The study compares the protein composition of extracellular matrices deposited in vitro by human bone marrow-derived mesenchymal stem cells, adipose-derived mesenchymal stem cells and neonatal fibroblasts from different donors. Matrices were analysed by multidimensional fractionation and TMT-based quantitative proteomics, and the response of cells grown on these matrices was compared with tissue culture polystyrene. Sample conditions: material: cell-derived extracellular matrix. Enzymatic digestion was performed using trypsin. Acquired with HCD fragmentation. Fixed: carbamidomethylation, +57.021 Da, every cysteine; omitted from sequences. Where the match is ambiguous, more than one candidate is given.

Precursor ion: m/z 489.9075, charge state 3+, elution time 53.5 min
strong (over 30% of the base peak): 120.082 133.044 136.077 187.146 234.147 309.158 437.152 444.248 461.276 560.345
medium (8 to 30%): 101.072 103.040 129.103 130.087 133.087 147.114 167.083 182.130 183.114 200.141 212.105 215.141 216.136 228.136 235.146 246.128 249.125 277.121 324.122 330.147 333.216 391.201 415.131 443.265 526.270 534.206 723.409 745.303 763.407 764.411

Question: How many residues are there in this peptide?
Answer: Its length is 12 residues.

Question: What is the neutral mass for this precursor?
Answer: 1466.701 Da, obtained as 3 × (m/z − 1.00728).

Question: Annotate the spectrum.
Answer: 147.114: y1 +K; 234.147: y2 +S; 333.216: y3 +V; 461.276: y4 +Q; 560.345: y5 +V; 723.409: y6 +Y; 277.121: b2 +FE; 437.152: b3 +C; 534.206: b4 +P; 745.303: b6 +PN; 129.103: y1-H2O; 130.087: y1-NH3; 216.136: y2-H2O; 443.265: y4-H2O; 444.248: y4-NH3; 249.125: a2; 200.141: internal-VQ-CO; 212.105: internal-PN; 228.136: internal-VQ; 309.158: internal-PPN; 391.201: internal-YVQ; 101.072: imm(Q); 120.082: imm(F); 133.044: imm(C(cam)); 136.077: imm(Y)

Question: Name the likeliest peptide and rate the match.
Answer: FECPPNYVQVSK (99%)

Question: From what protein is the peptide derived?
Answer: Fibulin-2 (FBLN2, P98095), residues 1054 to 1065.

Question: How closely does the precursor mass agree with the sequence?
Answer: Theory gives m/z 489.9027; the error is then +9.7 ppm.

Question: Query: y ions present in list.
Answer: y1, y2, y3, y4, y5 and y6.